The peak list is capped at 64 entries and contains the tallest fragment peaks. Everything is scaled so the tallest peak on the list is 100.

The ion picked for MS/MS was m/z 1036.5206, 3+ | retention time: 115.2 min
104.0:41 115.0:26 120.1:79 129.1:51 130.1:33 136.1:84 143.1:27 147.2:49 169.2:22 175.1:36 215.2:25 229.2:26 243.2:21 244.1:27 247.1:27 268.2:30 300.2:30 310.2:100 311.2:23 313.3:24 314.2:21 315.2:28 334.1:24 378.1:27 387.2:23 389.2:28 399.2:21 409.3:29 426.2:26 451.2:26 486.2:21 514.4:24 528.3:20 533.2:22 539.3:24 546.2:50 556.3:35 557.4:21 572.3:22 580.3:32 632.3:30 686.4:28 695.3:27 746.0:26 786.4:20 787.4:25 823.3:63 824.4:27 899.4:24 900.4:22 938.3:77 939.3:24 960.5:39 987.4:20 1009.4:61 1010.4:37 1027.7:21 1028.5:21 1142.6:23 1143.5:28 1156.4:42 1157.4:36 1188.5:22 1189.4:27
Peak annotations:
ion	m/z
y1 +K	147.2
y2 +Y	310.2
y3 +V	409.3
y4 +F	556.3
y7 +LTE	899.4
y8 +K	1027.7
y8²⁺	514.4
y9 +D	1142.6
b2 +AA	143.1
b4 +MD	389.2
b6 +SG	533.2
b7 +V	632.3
b10 +ATR	960.5
y1-H2O	129.1
y4-NH3	539.3
a2	115.0
y6 or b9-H2O	786.4
imm M	104.0
imm F	120.1
imm Y	136.1
Rank 1: AAMDSGVATRPIADFDAYIDKLTEFVYK
Confidence in the match: 90%
Modifications: none; Formula: C141H215N33O44S; Theoretical neutral mass: 3106.5321 Da; Mass error: +2.5 ppm; Intensity explained: 37%; Backbone bonds with an ion: 12 of 27; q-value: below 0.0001; Neutral mass: 3106.540 Da; Order not fixed by the main ion series: M3-D4, S5-G6, A8-R10, P11-I19, L22-E24

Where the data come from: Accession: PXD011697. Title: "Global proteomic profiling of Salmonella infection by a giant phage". The sample material stems from Salmonella phage SPN3US. Sample conditions: material: cells; medium: M9CA medium with glucose. Protein cleavage by trypsin. Acquired on Orbitrap Fusion Lumos. Fragment m/z values are accurate only to about 0.5.